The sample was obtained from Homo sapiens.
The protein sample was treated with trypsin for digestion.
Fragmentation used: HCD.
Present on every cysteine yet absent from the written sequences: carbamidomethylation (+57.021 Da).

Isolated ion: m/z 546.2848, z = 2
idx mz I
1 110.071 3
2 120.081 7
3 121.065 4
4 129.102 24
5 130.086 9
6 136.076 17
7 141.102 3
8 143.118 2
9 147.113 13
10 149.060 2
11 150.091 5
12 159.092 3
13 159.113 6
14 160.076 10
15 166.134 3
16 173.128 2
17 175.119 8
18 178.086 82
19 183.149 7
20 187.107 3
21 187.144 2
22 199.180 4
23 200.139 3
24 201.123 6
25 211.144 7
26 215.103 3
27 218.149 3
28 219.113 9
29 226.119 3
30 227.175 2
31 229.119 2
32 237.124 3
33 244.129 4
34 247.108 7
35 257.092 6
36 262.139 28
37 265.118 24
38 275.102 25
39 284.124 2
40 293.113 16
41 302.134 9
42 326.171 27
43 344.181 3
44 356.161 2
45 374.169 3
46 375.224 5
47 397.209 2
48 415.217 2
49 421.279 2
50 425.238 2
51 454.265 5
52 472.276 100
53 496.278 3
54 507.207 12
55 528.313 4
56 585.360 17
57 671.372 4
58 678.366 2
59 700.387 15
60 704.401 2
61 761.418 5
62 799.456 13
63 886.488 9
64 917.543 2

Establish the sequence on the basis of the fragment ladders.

Since the precursor at m/z 546.2848 has charge 2+, its neutral mass is 1090.555 Da.

y ions read from the C-terminal end; the starting point is water plus a proton (19.018):
y1 147.113: +128.095 = K
y2 262.139: +115.026 = D
y3 375.224: +113.085 = L/I
y4 472.276: +97.052 = P
y5 585.360: +113.084 = L/I
y6 700.387: +115.027 = D
y7 799.456: +99.069 = V
y8 886.488: +87.032 = S
MH+ - last y ion: 205.07 = Y with the terminal +42.01

Take a proton (1.007) as the start and read the b series from the N-terminus:
b2 293.113: +292.106 = a gap that fits E + Y (order open)
b4 507.207: +214.094 = a gap that fits D + V (order open)

The peptide in the match is (+42.01)-YSVDIPLDK, at 1090.555 Da by calculation. These steps cannot tell L from I.

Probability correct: 99%
Assigned peaks:
129.102: y1-H2O
130.086: y1-NH3
136.076: Imm-Y
147.113: y1
159.113: int(SV-CO)
178.086: a1
183.149: int(IP-CO)
187.107: int(SV)
201.123: int(DI-CO)
211.144: int(IP)
215.103: int(VD)
229.119: int(DI)
244.129: y2-H2O
262.139: y2
265.118: a2
275.102: b2-H2O
284.124: int(SVD-H2O)
293.113: b2
302.134: int(SVD)
326.171: int(DIP)
374.169: b3-H2O
375.224: y3
415.217: int(SVDI)
425.238: int(VDIP)
454.265: y4-H2O
472.276: y4
507.207: b4
585.360: y5
700.387: y6
799.456: y7
886.488: y8